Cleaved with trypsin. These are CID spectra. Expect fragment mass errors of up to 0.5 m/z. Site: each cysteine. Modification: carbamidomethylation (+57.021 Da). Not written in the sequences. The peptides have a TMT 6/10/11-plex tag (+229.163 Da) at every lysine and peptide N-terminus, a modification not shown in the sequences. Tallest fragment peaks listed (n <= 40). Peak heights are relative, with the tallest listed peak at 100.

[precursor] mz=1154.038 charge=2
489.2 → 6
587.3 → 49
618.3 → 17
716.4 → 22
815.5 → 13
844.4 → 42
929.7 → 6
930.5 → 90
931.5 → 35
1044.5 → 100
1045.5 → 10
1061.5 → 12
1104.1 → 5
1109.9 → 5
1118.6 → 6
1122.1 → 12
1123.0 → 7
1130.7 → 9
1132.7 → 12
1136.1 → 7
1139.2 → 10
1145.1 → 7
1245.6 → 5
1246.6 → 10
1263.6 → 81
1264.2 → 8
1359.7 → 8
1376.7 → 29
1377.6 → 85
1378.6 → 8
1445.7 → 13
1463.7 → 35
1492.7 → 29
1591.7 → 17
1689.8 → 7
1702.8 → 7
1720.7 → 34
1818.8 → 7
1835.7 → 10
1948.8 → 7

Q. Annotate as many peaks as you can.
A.
489.2 y3
618.3 y4
844.4 y6
931.5 y7
1044.5 y8
1246.6 y10
1377.6 y11
1492.7 y12
1591.7 y13
1720.7 y14
1835.7 y15
1948.8 y16
587.3 b3
716.4 b4
815.5 b5
930.5 b6
1061.5 b7
1263.6 b9
1376.7 b10
1463.7 b11
1689.8 b13
1702.8 y14-H2O
1130.7 b8-H2O
1245.6 b9-H2O
1445.7 b11-H2O
1145.1 precursor-H2O++
1045.5 y8 isotope
1378.6 y11 isotope

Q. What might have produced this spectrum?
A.
1. ELDEVDMSDLSPEEQWR (99%)

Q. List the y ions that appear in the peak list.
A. y3, y4, y6, y7, y8, y10, y11, y12, y13, y14, y15 and y16.

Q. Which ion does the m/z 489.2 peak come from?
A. The annotation at m/z 489.2 is y3, which stands for the last 3 residues (QWR), charge 1+.

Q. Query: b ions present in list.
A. b3, b4, b5, b6, b7, b9, b10, b11 and b13.

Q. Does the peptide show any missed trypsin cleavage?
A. No.